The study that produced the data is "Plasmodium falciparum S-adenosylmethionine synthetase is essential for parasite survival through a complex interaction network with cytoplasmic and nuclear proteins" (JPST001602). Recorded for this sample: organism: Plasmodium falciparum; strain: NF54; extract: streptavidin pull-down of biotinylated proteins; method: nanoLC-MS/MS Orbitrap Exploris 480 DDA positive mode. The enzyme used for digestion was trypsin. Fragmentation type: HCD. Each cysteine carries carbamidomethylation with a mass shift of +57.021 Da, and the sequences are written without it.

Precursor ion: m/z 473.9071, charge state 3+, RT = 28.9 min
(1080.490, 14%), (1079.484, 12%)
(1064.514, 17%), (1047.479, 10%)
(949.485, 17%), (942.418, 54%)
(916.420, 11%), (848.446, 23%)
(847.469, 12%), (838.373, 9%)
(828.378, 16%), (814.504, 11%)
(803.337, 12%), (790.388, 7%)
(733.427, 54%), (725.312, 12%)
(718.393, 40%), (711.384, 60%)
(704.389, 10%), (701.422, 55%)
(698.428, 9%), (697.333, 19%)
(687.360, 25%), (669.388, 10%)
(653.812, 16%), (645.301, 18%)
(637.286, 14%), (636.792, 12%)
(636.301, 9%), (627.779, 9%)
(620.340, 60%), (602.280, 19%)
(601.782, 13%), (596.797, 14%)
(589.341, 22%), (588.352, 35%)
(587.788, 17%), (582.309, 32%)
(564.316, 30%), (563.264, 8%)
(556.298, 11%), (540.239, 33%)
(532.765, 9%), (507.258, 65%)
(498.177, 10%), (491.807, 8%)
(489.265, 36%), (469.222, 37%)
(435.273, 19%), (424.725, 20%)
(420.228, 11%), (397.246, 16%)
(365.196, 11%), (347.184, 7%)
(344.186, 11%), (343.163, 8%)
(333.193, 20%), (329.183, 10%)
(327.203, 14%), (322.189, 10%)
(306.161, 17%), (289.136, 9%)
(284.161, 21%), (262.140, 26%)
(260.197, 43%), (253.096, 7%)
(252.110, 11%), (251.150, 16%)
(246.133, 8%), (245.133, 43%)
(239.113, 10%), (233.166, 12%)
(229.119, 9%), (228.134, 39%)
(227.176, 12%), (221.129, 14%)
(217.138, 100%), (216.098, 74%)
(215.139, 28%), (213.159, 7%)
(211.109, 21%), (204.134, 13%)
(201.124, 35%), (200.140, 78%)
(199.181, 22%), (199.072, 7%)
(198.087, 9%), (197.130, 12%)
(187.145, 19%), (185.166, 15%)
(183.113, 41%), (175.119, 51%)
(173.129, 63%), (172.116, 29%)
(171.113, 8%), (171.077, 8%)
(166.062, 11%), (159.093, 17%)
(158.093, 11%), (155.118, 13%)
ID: LNQDTHFELFR
Posterior probability: 99%
Alternative assignments: none close
Mods: none
Molecular formula: C64H94N18O19
Share of listed intensity explained: 22%
Backbone bonds with an ion: 10 of 10
Precursor neutral mass: 1418.699 Da
Peak identities:
y1-17: 158.093
y1: 175.119
a2: 200.140
b2-17: 211.109
b2: 228.134
y2: 322.189
y5-18^2+: 347.184
y6^2+: 424.725
y3: 435.273
y8^2+: 532.765
y4: 564.316
y9-18^2+: 587.788
y9^2+: 596.797
y10-17^2+: 645.301
y10^2+: 653.812
y5: 711.384
y6: 848.446
y7: 949.485
y8-17: 1047.479
y8: 1064.514